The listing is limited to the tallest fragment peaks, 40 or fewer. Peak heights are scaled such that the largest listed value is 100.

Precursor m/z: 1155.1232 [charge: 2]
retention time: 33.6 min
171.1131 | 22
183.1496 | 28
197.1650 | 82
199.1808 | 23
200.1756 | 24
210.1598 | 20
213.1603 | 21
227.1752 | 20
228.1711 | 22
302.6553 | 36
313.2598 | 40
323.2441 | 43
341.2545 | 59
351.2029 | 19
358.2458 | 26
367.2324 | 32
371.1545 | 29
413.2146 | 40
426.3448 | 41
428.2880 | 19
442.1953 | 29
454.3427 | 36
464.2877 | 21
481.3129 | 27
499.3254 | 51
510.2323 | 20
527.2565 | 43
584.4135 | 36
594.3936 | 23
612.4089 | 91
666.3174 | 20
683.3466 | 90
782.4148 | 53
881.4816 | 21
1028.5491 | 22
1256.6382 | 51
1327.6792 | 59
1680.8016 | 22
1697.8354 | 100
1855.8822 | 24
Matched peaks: 199.1808 II-CO internal; 200.1756 a2+; 210.1598 b2-H2O+; 213.1603 VI internal; 227.1752 II internal; 228.1711 b2+; 313.2598 a3+; 323.2441 b3-H2O+; 341.2545 b3+; 371.1545 PSAD internal; 413.2146 y3+; 426.3448 a4+; 442.1953 PSADA internal; 454.3427 b4+; 510.2323 y4-NH3+; 527.2565 y4+; 584.4135 a6+; 594.3936 b6-H2O+; 612.4089 b6+; 666.3174 y6-NH3+; 683.3466 y6+; 782.4148 y7+; 881.4816 y8+; 1028.5491 y9+; 1256.6382 y11+; 1327.6792 y12+; 1680.8016 y16-NH3+; 1697.8354 y16+; 1855.8822 y18+
Interpretation: KVIISAPSADAPMFVVGVNHEK, confident, 99%
Modifications: none
Formula: C104H169N27O30S
Error: +3.0 ppm
Intensity explained: 76%
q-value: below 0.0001
Protein match: Glyceraldehyde-3-phosphate dehydrogenase (EmuJ_000254600, A0A087W2E9)
Protein positions: 117-138
Organism: Echinococcus multilocularis

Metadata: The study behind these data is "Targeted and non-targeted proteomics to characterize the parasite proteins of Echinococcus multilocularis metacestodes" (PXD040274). Sampled organism(s): Echinococcus multilocularis. Vesicle tissue lysed in 8 M urea, reduced, alkylated, short SDS-PAGE, lane cut into five slices, in-gel trypsin digestion; nanoLC C18 40-min gradient on Q Exactive, data-dependent top-10 label-free acquisition. Conditions of this sample: material: metacestode vesicle tissue; method: nanoLC C18, Q Exactive, data-dependent label-free. The peptides come from proteins digested with trypsin. The fragmentation method was HCD.